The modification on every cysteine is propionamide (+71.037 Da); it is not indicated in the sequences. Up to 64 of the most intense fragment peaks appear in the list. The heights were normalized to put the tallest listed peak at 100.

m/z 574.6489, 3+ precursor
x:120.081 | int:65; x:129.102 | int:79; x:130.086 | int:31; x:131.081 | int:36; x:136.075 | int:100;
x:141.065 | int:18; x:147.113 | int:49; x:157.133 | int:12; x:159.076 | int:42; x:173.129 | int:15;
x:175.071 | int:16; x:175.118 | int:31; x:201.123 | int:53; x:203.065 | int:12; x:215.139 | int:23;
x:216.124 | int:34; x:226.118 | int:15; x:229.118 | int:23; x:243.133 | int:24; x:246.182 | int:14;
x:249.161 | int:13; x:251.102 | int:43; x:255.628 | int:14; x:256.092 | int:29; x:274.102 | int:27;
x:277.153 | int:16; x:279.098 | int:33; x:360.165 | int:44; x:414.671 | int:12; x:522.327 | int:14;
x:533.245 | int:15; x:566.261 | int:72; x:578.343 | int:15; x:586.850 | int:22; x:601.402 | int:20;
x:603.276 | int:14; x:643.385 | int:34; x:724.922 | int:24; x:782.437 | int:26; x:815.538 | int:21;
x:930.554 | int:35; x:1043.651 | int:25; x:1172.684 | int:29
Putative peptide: ASDYLELDTIKNLVK (confidence 99%)
Modifications: none; Theoretical neutral mass: 1720.9247 Da; Explained intensity: 73%; Bond coverage: 10 of 14; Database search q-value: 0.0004; Neutral mass: 1720.925 Da; Order not shown by the fragments: A1-S2, T9-I10, K11-L13
Matched peaks:
* 129.102 = y1-18
* 130.086 = y1-17
* 131.081 = a2
* 136.075 = immonium Y
* 141.065 = b2-18
* 147.113 = y1
* 159.076 = b2
* 175.071 = internal SD-28
* 201.123 = internal LD-28
* 203.065 = internal SD
* 215.139 = internal TI
* 229.118 = internal LD
* 243.133 = internal LE
* 246.182 = y2
* 249.161 = internal YL-28
* 251.102 = internal DY-28
* 256.092 = b3-18
* 274.102 = b3
* 277.153 = internal YL
* 279.098 = internal DY
* 522.327 = y9^2
* 578.343 = y10-17^2
* 586.850 = y10^2
* 601.402 = y5
* 643.385 = y11^2
* 724.922 = y12^2
* 782.437 = y13^2
* 815.538 = y7
* 930.554 = y8
* 1043.651 = y9
* 1172.684 = y10

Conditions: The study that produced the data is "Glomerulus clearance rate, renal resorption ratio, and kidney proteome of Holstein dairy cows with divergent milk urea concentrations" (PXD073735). Material from Bos taurus was analysed. Sample conditions: strain: German Holstein; material: kidney cortex and medulla; medium: total mixed ration, 15% crude protein. Peptides were produced with trypsin as the protease. Mass spectrometer: Q Exactive HF.